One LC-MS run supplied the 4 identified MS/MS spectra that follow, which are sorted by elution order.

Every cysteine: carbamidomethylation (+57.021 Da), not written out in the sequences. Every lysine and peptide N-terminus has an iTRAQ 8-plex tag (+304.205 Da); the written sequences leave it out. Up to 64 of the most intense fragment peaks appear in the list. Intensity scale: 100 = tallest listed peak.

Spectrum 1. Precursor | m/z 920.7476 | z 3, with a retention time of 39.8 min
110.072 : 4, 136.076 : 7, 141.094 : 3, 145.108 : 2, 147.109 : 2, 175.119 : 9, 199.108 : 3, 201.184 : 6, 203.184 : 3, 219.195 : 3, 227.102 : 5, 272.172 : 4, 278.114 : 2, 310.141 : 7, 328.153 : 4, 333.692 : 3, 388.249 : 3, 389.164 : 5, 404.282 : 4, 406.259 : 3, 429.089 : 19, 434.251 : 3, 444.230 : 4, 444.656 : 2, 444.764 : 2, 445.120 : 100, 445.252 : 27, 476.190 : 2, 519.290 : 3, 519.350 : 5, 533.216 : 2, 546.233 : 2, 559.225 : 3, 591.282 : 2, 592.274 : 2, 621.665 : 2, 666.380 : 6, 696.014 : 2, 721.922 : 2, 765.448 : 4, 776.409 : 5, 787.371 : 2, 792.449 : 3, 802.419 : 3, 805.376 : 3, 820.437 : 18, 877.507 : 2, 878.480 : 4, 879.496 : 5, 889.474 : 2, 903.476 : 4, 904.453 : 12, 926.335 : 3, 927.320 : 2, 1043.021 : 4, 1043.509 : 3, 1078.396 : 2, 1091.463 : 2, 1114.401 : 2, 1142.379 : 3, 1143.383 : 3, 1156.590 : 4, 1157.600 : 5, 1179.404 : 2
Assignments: 175.119 = y1 | 406.259 = b1 | 519.350 = b2 | 666.380 = b3 | 765.448 = b4 | 879.496 = b5 | 1156.590 = b7 | 533.216 = y4-CH4SO | 926.335 = y7-CH4SO | 1114.401 = y9-CH4SO | 136.076 = imm(Y) | 1157.600 = b7 13C
Ranked matches:
  TIM[Oxidation]VNYNPETVSTDYDM[Oxidation]CDR: very likely
Molecular formula: C107[13C]7H178N29[15N]O43S3 | Monoisotopic mass: 2759.2031 Da | Bonds covered: 7 of 19 | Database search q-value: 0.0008 | From protein: Multifunctional protein CAD (Cad, A0A8I5ZMM2) | Location: 1048-1067 | Neutral mass: 2759.221 Da

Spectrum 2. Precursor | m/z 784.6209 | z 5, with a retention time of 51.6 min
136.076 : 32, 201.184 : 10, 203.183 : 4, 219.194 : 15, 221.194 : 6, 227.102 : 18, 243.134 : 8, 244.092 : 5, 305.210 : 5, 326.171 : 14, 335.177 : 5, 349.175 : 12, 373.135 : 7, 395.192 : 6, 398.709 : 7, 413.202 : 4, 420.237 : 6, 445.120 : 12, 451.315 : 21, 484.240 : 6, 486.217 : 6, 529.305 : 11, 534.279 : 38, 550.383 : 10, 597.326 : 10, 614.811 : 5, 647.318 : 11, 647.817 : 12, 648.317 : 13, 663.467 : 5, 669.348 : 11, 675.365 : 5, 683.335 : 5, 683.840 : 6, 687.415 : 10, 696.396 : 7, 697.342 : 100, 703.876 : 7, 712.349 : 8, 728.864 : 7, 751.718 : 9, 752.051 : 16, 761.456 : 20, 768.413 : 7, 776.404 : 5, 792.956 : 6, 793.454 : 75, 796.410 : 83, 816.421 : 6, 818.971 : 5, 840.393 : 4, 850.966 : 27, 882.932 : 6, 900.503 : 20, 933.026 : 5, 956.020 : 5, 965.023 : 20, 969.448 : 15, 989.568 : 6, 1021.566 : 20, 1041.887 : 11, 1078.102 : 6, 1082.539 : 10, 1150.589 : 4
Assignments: 451.315 = y1 | 687.415 = y6++ | 793.454 = y8++ | 529.305 = y8+++ | 850.966 = y9++ | 900.503 = y10++ | 965.023 = y11++ | 1021.566 = y12++ | 1078.102 = y13++ | 1041.887 = y22+++ | 420.237 = b1 | 534.279 = b2 | 697.342 = b3 | 796.410 = b4 | 761.456 = y8-CH4SO++ | 818.971 = y9-CH4SO++ | 933.026 = y11-CH4SO++ | 956.020 = y11-H2O++ | 989.568 = y12-CH4SO++ | 669.348 = a3 | 768.413 = a4 | 227.102 = int(PE) | 243.134 = int(EI) | 244.092 = int(DQ) | 326.171 = int(VPE) | 373.135 = int(DQE) | 413.202 = int(PEVS) | 484.240 = int(PEVSA) | 486.217 = int(LDQE) | 597.326 = int(PEVSAL) | 136.076 = imm(Y) | 305.210 = cleaved tag
Ranked matches:
  DNYVPEVSALDQEIIEVDPDTKEM[Oxidation]LK: very likely
Molecular formula: C151[13C]21H280N39[15N]3O58S | Monoisotopic mass: 3918.0588 Da | Bonds covered: 12 of 25 | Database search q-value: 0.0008 | Neutral mass: 3918.068 Da

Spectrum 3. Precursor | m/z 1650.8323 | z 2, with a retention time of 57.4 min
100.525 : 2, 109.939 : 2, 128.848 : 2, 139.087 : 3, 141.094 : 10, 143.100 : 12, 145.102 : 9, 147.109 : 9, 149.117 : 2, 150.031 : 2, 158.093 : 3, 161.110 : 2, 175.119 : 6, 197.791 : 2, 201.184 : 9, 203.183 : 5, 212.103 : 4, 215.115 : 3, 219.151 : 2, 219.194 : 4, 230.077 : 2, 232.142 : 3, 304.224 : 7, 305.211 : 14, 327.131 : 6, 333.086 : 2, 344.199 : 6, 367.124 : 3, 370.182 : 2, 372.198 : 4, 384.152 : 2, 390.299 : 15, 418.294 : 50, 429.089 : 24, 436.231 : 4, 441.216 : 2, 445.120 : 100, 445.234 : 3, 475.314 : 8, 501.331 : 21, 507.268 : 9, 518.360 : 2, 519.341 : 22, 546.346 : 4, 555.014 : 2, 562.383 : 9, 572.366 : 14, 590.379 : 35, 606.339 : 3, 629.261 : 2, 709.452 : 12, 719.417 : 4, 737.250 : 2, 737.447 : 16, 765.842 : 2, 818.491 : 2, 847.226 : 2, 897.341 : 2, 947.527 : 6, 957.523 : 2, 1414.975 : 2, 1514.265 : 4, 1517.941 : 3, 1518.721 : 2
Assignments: 175.119 = y1 | 232.142 = y2 | 436.231 = y4 | 507.268 = y5 | 606.339 = y6 | 719.417 = y7 | 818.491 = y8 | 947.527 = y9 | 418.294 = b1 | 519.341 = b2 | 590.379 = b3 | 737.447 = b4 | 158.093 = y1-NH3 | 215.115 = y2-NH3 | 501.331 = b2-H2O | 572.366 = b3-H2O | 390.299 = a1 | 562.383 = a3 | 709.452 = a4 | 212.103 = int(PN) | 230.077 = int(ND) | 327.131 = int(PND) | 333.086 = int(DGC) | 344.199 = int(FVP) | 384.152 = int(PNDG) | 305.211 = cleaved tag
Ranked matches:
  ITAFVPNDGCLNFIEENDEVLVAGFGR: very likely
Molecular formula: C140[13C]7H226N37[15N]O46S | Monoisotopic mass: 3299.6439 Da | Bonds covered: 12 of 26 | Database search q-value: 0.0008 | Neutral mass: 3299.650 Da

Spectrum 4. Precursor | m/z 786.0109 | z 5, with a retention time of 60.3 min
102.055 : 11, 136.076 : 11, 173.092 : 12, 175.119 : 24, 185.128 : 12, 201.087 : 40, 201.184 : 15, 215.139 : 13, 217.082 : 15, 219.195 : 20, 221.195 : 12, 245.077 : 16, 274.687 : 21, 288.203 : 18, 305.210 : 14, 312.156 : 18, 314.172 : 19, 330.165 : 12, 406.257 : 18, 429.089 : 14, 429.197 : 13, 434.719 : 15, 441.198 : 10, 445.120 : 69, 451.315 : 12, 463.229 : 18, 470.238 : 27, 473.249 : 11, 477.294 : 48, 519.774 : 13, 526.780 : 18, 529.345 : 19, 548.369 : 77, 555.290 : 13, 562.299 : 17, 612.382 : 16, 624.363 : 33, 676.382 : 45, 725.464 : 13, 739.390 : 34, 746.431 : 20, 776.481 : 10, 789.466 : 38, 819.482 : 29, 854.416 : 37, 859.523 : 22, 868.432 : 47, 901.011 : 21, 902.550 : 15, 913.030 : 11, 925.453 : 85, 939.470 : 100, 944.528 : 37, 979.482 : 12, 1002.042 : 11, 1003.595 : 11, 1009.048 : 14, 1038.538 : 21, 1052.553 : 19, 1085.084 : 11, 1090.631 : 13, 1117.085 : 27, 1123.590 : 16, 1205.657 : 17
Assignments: 175.119 = y1 | 288.203 = y2 | 529.345 = y4 | 676.382 = y5 | 789.466 = y6 | 902.550 = y7 | 1003.595 = y8 | 1090.631 = y9 | 1205.657 = y10 | 819.482 = y11++ | 901.011 = y12++ | 944.528 = y13++ | 1002.042 = y14++ | 1123.590 = y16++ | 406.257 = b1 | 477.294 = b2 | 624.363 = b3 | 739.390 = b4 | 854.416 = b5 | 925.453 = b6 | 1038.538 = b7 | 612.382 = y5-CH4SO | 725.464 = y6-CH4SO | 312.156 = int(LDT-H2O) | 314.172 = int(IAE) | 330.165 = int(LDT) | 429.197 = int(AELD) | 102.055 = imm(E) | 136.076 = imm(Y) | 305.210 = cleaved tag
Ranked matches:
  TAFDDAIAELDTLNEDSYKDSTLIM[Oxidation]QLLR: near certain
Molecular formula: C157[13C]14H277N41[15N]2O59S | Monoisotopic mass: 3925.0128 Da | Bonds covered: 21 of 28 | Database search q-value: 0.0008 | From protein: 14-3-3 protein gamma (Ywhag, P61983) | Location: 199-227 | Neutral mass: 3925.018 Da

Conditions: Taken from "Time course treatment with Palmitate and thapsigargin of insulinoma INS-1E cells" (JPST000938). The sample material stems from Rattus rattus. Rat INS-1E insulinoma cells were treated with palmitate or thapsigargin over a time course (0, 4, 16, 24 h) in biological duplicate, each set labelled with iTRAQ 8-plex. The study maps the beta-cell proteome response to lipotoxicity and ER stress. Recorded for this sample: material: INS-1E insulinoma cells; strain: INS-1E. Cleaved with trypsin. Spectra were acquired by HCD fragmentation; the instrument was LTQ Orbitrap Velos.